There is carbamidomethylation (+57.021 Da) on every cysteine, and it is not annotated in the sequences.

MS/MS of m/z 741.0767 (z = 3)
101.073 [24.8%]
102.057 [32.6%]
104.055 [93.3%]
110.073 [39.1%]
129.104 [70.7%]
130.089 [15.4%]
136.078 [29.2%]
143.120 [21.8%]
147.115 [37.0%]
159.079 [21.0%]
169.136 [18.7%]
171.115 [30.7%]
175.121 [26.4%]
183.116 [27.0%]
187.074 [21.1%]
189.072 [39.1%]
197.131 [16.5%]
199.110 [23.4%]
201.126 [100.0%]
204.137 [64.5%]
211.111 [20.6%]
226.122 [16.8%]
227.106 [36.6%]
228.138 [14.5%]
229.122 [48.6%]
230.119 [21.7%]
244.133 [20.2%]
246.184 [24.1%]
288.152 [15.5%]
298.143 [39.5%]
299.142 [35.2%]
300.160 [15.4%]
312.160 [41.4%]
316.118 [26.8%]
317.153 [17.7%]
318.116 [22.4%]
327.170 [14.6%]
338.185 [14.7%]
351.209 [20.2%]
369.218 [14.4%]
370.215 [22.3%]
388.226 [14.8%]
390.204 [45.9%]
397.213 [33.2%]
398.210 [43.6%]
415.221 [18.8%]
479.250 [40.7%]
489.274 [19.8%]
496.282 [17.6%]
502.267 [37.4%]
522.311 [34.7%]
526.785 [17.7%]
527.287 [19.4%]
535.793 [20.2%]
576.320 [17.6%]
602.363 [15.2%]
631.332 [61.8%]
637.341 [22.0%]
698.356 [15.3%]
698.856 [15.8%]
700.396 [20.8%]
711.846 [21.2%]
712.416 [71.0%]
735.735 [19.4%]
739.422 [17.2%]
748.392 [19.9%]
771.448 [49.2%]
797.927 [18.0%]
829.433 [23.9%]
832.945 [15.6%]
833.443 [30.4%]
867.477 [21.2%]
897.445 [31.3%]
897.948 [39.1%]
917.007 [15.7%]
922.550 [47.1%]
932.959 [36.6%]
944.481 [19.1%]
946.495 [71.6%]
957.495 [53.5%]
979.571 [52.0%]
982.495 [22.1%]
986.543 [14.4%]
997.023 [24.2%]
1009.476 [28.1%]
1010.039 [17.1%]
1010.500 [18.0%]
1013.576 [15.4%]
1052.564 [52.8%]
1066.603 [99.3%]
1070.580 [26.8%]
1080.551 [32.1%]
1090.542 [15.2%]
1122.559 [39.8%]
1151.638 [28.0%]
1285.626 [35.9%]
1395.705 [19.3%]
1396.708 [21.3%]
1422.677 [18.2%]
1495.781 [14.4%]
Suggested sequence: MRPTTIEQIVGQQHLVGEGK (high, 99%)
PTMs: none
Molecular formula: C95H161N29O30S
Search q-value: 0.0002
Species: Carnobacterium divergens
Observed mass: 2220.208 Da
Order not shown by the fragments: M1-R2, P3-I6, G11-Q12, G17-E18
Peak annotations:
* 147.115 = y1
* 204.137 = y2
* 390.204 = y4
* 489.274 = y5
* 602.363 = y6
* 739.422 = y7
* 370.215 = y7++
* 867.477 = y8
* 1052.564 = y10
* 526.785 = y10++
* 1151.638 = y11
* 576.320 = y11++
* 288.152 = b2
* 700.396 = b6
* 829.433 = b7
* 415.221 = b7++
* 957.495 = b8
* 479.250 = b8++
* 1070.580 = b9
* 535.793 = b9++
* 129.104 = y1-H2O
* 130.089 = y1-NH3
* 300.160 = int(PTT)
* 101.073 = immonium Q
* 102.057 = immonium E
* 104.055 = immonium M
* 110.073 = immonium H
* 527.287 = y10++ isotope
Likely interfering peptide: TGASVSGPIPLPTER, charge 2, m/z 741.41; its peaks: b2 159.079, y1 175.121, b3 230.119, b4 317.153, y4 502.267, y8 922.550, y9 979.571, y10 1066.603

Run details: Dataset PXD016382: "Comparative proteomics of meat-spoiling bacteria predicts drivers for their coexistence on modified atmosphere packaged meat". Conditions of this sample: material: bacterial cells; medium: meat simulation medium; time: exponential growth phase. The protein sample was treated with trypsin for digestion. Instrument = Q Exactive HF-X; fragmentation = HCD.